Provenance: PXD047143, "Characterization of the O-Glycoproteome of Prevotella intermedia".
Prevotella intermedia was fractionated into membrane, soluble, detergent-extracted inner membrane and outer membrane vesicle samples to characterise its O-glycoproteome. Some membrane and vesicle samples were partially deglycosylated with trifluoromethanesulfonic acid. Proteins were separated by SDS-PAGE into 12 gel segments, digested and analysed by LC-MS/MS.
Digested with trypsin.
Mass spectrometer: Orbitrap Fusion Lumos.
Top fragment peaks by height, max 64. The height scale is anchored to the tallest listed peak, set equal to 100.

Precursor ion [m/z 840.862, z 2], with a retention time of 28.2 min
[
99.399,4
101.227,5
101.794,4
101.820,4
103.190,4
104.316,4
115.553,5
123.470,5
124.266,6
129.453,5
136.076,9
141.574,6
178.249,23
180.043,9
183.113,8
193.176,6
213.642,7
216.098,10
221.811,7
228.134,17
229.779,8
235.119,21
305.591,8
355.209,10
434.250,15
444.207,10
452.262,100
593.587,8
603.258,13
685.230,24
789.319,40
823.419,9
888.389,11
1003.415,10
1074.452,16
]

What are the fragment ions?
* 355.209 = y3 +HAK
* 452.262 = y4 +P
* 603.258 = y5 +C[Trioxidation]
* 789.319 = y7 +AD
* 888.389 = y8 +V
* 1003.415 = y9 +D
* 1074.452 = y10 +A
* 228.134 = b2 +LN
* 444.207 = b4 +TD
* 434.250 = y4-H2O
* 216.098 = NT internal
* 235.119 = PH internal
* 136.076 = Y immonium

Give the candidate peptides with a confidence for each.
{"LNTDYADVADC[Trioxidation]PHAK": "90%"}

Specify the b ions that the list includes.
b2 and b4.

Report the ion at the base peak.
Ion y4 is the peak at m/z 452.262: the last 4 residues (PHAK), charge 1+.

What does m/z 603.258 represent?
What appears at m/z 603.258 is y5, namely the last 5 residues (CPHAK), charge 1+.